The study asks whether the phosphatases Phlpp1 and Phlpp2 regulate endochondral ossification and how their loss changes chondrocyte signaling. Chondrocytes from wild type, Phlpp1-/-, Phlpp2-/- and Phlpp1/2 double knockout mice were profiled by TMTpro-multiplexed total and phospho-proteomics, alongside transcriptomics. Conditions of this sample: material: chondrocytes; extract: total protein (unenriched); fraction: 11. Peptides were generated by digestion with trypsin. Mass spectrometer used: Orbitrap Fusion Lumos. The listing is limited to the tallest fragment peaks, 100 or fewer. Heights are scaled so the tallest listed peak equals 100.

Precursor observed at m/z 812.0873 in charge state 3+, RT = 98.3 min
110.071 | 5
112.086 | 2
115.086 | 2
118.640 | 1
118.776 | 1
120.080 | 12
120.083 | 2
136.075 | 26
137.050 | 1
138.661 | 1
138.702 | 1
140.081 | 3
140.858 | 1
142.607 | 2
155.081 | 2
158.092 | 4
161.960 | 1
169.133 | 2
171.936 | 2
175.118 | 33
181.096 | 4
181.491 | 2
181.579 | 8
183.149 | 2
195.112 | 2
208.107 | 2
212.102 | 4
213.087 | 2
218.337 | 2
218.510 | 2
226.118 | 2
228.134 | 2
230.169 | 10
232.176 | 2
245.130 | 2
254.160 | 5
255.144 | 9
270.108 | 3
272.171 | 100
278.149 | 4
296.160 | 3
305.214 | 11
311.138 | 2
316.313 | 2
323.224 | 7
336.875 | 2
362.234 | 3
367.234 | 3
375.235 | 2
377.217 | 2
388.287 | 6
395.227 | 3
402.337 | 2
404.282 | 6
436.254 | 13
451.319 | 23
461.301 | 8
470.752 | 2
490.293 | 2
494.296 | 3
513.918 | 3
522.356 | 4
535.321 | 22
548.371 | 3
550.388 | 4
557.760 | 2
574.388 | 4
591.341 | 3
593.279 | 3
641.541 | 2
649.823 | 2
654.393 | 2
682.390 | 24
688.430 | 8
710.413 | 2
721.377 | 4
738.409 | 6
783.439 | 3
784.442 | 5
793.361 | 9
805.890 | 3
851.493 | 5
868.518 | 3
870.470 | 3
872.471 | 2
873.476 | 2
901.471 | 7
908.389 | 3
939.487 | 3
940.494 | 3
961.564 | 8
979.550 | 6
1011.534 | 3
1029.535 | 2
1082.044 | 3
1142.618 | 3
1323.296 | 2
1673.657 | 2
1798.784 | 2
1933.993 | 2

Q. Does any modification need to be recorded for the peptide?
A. Affirmative: a TMTpro tag on the N-terminus.

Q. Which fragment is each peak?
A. y2 at 272.17 | y1 at 175.12 | imm Y at 136.08 | imm F at 120.08 | tag ion at 305.21 | y2-NH3 at 255.14 | b5 at 901.47 | b4 at 738.41 | y2-H2O at 254.16 | b4-NH3 at 721.38 | y1-NH3 at 158.09 | b3 at 591.34 | b15 2+ at 1082.04 | b1 at 362.23 | b7 at 1142.62 | a4 at 710.41 | a5 at 873.48 | b2 at 490.29 | imm R-NH3 at 112.09

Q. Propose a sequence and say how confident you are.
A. [TMTpro]-GQTFYIQIDFNRPYDPR
Confidence: 99%

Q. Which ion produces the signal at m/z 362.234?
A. Peak at m/z 362.234, assigned b1: the first residue (G), charge 1+.